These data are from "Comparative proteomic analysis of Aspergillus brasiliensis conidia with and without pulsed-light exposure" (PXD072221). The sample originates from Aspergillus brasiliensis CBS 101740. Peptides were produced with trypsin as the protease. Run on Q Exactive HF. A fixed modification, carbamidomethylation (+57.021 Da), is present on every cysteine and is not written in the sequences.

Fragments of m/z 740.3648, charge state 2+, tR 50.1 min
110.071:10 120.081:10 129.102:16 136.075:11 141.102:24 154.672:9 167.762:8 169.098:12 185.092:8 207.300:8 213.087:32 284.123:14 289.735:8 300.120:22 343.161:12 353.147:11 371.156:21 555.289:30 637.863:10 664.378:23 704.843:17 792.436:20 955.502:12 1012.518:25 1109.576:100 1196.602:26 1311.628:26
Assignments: {"664.38": "y5", "792.44": "y6", "955.50": "y7", "1012.52": "y8", "1109.58": "y9", "555.29": "y9^2+", "1196.60": "y10", "1311.63": "y11", "704.84": "y12^2+", "169.10": "b2", "284.12": "b3", "371.16": "b4", "353.15": "b4-H2O", "141.10": "a2", "343.16": "a4", "185.09": "internal-SP", "213.09": "internal-PD", "300.12": "internal-PDS", "120.08": "imm. F", "136.08": "imm. Y"}
Leading candidate: APDSPGYQFLQTR (confidence 99%)
PTMs: none; Molecular formula: C66H98N18O21; Calculated monoisotopic mass: 1478.7154 Da; Matched intensity: 87%; Bonds covered: 8 of 12; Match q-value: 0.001; Protein match: Phosphatidylserine decarboxylase (ASPBRDRAFT_49221, A0A1L9U396); Organism: Aspergillus brasiliensis; Measured neutral mass: 1478.715 Da; Peptide ends: one end was not made by the enzyme; Order taken from the database: F9-R13